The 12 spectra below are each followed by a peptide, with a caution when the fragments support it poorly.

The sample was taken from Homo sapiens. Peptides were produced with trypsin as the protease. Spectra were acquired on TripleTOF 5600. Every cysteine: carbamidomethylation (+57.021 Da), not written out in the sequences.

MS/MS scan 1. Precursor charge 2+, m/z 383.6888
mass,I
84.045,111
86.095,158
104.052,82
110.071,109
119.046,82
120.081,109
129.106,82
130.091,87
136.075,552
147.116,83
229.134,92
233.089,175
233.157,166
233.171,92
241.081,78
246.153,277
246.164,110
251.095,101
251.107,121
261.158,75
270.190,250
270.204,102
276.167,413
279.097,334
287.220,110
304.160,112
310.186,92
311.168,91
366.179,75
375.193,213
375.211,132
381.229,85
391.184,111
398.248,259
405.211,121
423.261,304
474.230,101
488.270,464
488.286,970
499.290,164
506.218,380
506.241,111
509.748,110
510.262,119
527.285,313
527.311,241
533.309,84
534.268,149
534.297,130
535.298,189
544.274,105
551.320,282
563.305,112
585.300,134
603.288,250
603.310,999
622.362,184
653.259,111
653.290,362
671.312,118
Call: unknown
Measured neutral mass: 765.363 Da

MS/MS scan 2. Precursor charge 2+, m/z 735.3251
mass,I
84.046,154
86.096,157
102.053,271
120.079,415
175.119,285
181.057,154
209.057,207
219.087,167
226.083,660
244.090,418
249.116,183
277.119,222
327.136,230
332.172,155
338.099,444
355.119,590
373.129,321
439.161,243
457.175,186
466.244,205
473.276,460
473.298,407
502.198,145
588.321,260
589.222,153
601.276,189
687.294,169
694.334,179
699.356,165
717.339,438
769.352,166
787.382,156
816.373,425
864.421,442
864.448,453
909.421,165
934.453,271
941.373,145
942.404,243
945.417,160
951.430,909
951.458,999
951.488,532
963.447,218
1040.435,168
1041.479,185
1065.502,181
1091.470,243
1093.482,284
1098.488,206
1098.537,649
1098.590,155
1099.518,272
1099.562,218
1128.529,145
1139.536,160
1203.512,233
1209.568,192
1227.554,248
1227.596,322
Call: unassigned
Measured neutral mass: 1468.636 Da

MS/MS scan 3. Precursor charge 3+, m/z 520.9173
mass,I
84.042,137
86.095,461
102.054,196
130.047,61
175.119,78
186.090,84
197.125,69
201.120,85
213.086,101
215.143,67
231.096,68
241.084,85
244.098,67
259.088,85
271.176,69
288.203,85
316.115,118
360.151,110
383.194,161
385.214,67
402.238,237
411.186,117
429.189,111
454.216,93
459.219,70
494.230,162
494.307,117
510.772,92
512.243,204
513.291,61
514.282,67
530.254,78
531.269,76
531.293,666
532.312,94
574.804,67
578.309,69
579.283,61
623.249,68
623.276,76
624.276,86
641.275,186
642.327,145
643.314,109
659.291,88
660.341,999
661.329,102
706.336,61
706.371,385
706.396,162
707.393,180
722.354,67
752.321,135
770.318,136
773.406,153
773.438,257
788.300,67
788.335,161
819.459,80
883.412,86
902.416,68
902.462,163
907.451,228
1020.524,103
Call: unknown
Measured neutral mass: 1559.730 Da

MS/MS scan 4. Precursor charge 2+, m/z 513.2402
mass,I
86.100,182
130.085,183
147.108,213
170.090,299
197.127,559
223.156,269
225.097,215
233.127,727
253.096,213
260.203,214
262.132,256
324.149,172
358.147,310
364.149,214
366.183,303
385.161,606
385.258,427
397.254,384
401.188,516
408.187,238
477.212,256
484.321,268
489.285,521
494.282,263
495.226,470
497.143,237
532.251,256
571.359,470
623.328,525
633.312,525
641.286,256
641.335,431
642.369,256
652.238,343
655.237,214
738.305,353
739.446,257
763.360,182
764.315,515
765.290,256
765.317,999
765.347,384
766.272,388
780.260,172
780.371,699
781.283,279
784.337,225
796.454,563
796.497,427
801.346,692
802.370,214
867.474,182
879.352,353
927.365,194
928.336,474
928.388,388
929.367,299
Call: [-17.0265]-QICEDHIK
Posterior probability: 0.35
Alternative assignments: none
Measured neutral mass: 1024.466 Da
Ion assignments: [(130.085, "y1-NH3"), (197.127, "a2"), (385.161, "b3"), (397.254, "y3"), (401.188, "y6^2"), (494.282, "y4-H2O"), (641.335, "y5"), (766.272, "b6"), (784.337, "y6-NH3"), (801.346, "y6"), (879.352, "b7")]

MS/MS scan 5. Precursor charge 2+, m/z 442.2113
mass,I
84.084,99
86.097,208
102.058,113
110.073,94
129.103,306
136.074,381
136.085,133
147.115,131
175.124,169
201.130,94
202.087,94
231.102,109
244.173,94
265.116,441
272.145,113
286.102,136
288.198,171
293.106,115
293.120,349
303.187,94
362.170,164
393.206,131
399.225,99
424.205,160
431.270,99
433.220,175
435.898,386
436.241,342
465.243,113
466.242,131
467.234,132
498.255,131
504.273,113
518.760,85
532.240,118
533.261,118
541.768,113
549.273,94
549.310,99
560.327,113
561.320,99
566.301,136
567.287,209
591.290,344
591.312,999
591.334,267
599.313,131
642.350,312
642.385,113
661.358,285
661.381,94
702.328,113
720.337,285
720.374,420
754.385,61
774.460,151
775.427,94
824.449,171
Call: no peptide assigned
Measured neutral mass: 882.408 Da

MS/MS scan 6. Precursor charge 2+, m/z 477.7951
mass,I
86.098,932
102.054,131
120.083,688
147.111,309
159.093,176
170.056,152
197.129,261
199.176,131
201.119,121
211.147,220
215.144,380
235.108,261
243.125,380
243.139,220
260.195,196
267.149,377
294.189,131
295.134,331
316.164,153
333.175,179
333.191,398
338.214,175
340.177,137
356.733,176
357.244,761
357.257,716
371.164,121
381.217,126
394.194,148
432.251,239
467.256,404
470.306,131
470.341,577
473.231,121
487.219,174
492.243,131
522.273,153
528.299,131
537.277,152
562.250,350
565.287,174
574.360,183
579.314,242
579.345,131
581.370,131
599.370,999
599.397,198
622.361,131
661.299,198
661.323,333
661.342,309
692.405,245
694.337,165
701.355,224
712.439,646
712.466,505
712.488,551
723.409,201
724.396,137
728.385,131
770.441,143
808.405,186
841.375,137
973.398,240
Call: EIIELPLK
Posterior probability: 0.90
Alternative assignments: none
Modifications: none
Chemical formula: C45H79N9O13
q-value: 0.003
Taxon: Homo sapiens
Measured neutral mass: 953.576 Da
Ion assignments: [(86.098, "imm. L/I"), (102.054, "a1"), (147.111, "y1"), (260.195, "y2"), (338.214, "b3-H2O"), (356.733, "y6^2"), (357.244, "y3"), (467.256, "b4-H2O"), (470.341, "y4"), (581.370, "y5-H2O"), (599.370, "y5"), (712.466, "y6")]

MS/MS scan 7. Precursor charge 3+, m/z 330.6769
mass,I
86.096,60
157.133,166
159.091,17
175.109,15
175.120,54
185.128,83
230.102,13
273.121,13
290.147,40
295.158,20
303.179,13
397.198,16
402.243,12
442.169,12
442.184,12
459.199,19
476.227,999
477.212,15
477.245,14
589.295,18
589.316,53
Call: unassigned
Measured neutral mass: 989.009 Da

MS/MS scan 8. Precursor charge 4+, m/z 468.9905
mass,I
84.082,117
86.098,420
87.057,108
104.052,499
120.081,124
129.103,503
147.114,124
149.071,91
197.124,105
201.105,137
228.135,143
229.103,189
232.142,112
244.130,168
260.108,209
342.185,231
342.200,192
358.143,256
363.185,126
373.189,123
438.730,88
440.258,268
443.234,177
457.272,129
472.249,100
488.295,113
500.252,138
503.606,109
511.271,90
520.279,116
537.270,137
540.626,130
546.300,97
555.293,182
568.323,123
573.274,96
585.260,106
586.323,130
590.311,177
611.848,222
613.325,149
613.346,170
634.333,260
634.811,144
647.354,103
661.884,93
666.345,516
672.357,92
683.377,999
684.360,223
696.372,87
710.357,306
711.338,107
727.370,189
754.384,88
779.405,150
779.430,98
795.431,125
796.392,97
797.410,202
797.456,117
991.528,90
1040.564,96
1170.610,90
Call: no reliable match
Measured neutral mass: 1871.933 Da

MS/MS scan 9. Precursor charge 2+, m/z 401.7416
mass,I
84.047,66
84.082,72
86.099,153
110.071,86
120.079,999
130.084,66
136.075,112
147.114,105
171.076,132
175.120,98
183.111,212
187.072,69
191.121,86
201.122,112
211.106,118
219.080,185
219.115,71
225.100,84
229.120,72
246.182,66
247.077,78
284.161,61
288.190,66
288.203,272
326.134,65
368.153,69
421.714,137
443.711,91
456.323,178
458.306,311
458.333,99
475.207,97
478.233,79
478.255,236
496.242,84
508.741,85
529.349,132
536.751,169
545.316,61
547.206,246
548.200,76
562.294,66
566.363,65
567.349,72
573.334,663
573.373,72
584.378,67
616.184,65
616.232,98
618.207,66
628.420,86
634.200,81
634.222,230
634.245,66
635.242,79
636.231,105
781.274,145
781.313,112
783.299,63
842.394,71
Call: AFQPLVK
Posterior probability: 0.50
Alternative assignments: none
Measured neutral mass: 801.469 Da
Ion assignments: [(84.082, "imm. K-NH3"), (86.099, "imm. L/I"), (120.079, "imm. F"), (130.084, "y1-NH3"), (147.114, "y1"), (191.121, "a2"), (219.115, "b2"), (246.182, "y2"), (456.323, "y4"), (567.349, "y5-NH3"), (584.378, "y5")]

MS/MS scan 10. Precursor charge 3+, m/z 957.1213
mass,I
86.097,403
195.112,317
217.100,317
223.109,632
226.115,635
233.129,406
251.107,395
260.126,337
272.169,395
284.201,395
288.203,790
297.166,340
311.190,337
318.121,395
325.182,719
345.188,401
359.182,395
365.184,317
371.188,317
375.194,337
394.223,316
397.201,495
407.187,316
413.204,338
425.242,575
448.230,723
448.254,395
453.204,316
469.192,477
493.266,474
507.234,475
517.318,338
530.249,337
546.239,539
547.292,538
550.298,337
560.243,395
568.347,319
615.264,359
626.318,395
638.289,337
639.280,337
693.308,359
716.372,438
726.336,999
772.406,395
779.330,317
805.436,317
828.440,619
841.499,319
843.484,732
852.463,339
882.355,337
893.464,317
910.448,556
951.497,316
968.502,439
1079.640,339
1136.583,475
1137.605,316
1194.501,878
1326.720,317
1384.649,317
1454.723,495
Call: no reliable match
Measured neutral mass: 2868.342 Da

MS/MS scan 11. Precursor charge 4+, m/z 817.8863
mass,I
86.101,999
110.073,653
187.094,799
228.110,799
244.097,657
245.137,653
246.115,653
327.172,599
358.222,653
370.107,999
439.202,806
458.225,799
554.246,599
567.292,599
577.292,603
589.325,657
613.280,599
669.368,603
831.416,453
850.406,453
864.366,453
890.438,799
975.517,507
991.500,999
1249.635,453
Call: unknown
Measured neutral mass: 3267.516 Da

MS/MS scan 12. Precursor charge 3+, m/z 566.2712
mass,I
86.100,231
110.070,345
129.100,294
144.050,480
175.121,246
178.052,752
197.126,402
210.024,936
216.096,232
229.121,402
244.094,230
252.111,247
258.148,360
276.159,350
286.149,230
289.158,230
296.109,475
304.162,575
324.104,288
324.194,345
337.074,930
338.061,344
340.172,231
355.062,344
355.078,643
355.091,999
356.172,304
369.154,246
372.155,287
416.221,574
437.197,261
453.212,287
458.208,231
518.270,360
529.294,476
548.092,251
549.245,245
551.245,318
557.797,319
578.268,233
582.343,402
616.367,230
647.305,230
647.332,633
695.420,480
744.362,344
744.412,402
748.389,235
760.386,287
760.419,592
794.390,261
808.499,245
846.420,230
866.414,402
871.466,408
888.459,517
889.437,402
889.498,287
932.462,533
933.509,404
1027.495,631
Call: unidentified
Measured neutral mass: 1695.792 Da